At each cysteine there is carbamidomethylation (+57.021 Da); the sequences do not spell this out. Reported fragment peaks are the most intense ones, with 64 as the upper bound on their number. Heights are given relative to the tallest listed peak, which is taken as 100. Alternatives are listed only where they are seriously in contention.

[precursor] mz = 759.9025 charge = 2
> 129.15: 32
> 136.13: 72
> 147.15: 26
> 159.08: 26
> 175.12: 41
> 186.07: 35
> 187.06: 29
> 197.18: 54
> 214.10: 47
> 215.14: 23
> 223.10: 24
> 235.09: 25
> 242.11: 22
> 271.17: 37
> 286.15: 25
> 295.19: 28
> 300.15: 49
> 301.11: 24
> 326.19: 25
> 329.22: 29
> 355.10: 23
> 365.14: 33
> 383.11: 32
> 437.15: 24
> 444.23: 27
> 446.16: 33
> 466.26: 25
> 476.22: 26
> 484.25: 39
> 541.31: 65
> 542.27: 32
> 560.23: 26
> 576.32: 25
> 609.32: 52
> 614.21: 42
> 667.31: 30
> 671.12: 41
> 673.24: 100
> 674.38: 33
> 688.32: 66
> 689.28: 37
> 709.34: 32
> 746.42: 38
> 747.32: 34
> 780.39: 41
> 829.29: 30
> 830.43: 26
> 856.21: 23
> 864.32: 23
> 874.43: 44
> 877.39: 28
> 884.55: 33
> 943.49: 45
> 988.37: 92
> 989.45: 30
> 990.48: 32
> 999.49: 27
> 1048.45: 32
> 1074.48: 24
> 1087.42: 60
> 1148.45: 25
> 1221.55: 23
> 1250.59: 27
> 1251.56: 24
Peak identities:
y1: 147.15
y4: 446.16
y5: 609.32
y6: 746.42
y7: 877.39
y8: 990.48
y9^2: 560.23
y11^2: 667.31
b3: 186.07
b2 or y1-H2O: 129.15
imm. Y: 136.13
Candidates, best first: {"GAGLTELMHYSLVK": "90%"}
Modifications: none; Explained intensity: 18%; Protein's organism: Trichodesmium erythraeum; Precursor neutral mass: 1517.790 Da

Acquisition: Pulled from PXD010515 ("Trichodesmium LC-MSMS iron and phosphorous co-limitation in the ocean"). The sample was obtained from Trichodesmium erythraeum IMS101. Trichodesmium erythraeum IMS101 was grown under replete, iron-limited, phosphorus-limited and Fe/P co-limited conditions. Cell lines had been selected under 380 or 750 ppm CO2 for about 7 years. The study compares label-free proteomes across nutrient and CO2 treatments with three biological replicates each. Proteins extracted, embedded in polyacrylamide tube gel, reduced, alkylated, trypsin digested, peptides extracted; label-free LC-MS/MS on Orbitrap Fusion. Conditions of this sample: strain: IMS101. Enzyme used for proteolysis: trypsin. MS instrument: Orbitrap Fusion. Low-resolution MS/MS; allow 0.5 m/z on fragment masses.